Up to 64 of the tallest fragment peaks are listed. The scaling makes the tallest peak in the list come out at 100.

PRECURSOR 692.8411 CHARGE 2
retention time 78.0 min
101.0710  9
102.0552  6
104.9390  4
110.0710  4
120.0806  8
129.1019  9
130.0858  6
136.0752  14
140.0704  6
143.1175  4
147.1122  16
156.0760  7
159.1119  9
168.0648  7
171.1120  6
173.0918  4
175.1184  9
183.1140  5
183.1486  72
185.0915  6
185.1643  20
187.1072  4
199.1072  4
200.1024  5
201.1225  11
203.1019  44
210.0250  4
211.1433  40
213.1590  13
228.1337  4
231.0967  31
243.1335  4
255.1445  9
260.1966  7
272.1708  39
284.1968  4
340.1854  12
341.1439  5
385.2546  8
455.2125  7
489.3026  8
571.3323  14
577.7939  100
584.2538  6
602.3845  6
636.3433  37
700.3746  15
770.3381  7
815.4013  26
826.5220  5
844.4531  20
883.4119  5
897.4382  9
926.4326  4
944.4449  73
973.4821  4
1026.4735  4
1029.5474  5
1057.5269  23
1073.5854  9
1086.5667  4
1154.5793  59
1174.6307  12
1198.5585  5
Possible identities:
1. TEPIEDEWIPR (prob. 99%)
Modified residues: none | Matched intensity: 53% | Backbone bonds with an ion: 9 of 10 | Neutral mass: 1383.668 Da | Residues whose order the peaks leave open: T1-E2
Peak annotations:
175.1184 y1 +R
272.1708 y2 +P
385.2546 y3 +I
571.3323 y4 +W
700.3746 y5 +E
815.4013 y6 +D
944.4449 y7 +E
1057.5269 y8 +I
1154.5793 y9 +P
577.7939 y9++
231.0967 b2 +TE
255.1445 y2-NH3
926.4326 y7-H2O
203.1019 a2
243.1335 int IE
340.1854 int EPI
455.2125 int PIED
584.2538 int PIEDE
770.3381 int PIEDEW
102.0552 imm E
Likely interfering peptide: LPTDDQLLTQIK, charge 2, m/z 692.89; its peaks: y1 147.1122, b2 211.1433, y2 260.1966, y4 489.3026, y5 602.3845, y9 1073.5854, y10 1174.6307

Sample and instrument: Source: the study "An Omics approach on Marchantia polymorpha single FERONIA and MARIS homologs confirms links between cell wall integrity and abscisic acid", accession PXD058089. Sample origin: Marchantia polymorpha. Conditions of this sample: run type: fraction series; material: thallus with rhizoids; pooled conditions: Tak-1, Tak-2, Mpfer-1, Mpmri-1; extract: strong cation exchange fractionation; fraction: SCX fraction 5. The protease here was trypsin. MS/MS on Q Exactive Plus, fragmentation by HCD.